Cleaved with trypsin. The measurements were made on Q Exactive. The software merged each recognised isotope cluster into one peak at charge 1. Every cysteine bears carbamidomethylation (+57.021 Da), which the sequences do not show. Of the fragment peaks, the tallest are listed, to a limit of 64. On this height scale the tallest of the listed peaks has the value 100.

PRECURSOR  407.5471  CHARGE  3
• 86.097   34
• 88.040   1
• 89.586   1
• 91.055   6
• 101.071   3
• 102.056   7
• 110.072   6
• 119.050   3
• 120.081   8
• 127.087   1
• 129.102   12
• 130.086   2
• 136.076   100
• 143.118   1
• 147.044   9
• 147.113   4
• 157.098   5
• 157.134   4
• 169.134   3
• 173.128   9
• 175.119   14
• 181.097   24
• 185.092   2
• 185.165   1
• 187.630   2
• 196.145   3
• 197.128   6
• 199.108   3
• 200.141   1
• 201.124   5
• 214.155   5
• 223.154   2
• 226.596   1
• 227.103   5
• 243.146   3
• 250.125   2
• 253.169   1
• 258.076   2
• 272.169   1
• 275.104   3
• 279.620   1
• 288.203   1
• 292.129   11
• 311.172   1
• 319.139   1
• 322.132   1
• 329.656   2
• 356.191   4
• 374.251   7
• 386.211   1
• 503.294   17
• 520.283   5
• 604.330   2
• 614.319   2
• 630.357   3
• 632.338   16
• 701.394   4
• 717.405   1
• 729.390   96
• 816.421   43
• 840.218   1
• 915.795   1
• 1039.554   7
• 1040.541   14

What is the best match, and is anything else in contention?
YQISPEEAKR
Posterior probability: 99%

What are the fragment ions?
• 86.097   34 [immonium L/I]
• 88.040   1 [n/a]
• 89.586   1 [n/a]
• 91.055   6 [n/a]
• 101.071   3 [immonium Q]
• 102.056   7 [immonium E]
• 110.072   6 [n/a]
• 119.050   3 [n/a]
• 120.081   8 [n/a]
• 127.087   1 [n/a]
• 129.102   12 [n/a]
• 130.086   2 [n/a]
• 136.076   100 [immonium Y]
• 143.118   1 [n/a]
• 147.044   9 [n/a]
• 147.113   4 [n/a]
• 157.098   5 [internal SP-CO]
• 157.134   4 [n/a]
• 169.134   3 [n/a]
• 173.128   9 [internal IS-CO]
• 175.119   14 [y1]
• 181.097   24 [n/a]
• 185.092   2 [internal SP]
• 185.165   1 [n/a]
• 187.630   2 [y3^2]
• 196.145   3 [n/a]
• 197.128   6 [n/a]
• 199.108   3 [internal PE-CO]
• 200.141   1 [internal AK]
• 201.124   5 [internal IS]
• 214.155   5 [n/a]
• 223.154   2 [n/a]
• 226.596   1 [n/a]
• 227.103   5 [internal PE]
• 243.146   3 [y4-H2O^2]
• 250.125   2 [n/a]
• 253.169   1 [n/a]
• 258.076   2 [n/a]
• 272.169   1 [n/a]
• 275.104   3 [b2-NH3]
• 279.620   1 [n/a]
• 288.203   1 [n/a]
• 292.129   11 [b2]
• 311.172   1 [n/a]
• 319.139   1 [n/a]
• 322.132   1 [n/a]
• 329.656   2 [n/a]
• 356.191   4 [y6-H2O^2]
• 374.251   7 [y3]
• 386.211   1 [n/a]
• 503.294   17 [y4]
• 520.283   5 [y9-H2O^2]
• 604.330   2 [n/a]
• 614.319   2 [n/a]
• 630.357   3 [n/a]
• 632.338   16 [y5]
• 701.394   4 [n/a]
• 717.405   1 [n/a]
• 729.390   96 [y6]
• 816.421   43 [y7]
• 840.218   1 [n/a]
• 915.795   1 [n/a]
• 1039.554   7 [y9-H2O]
• 1040.541   14 [y9-NH3]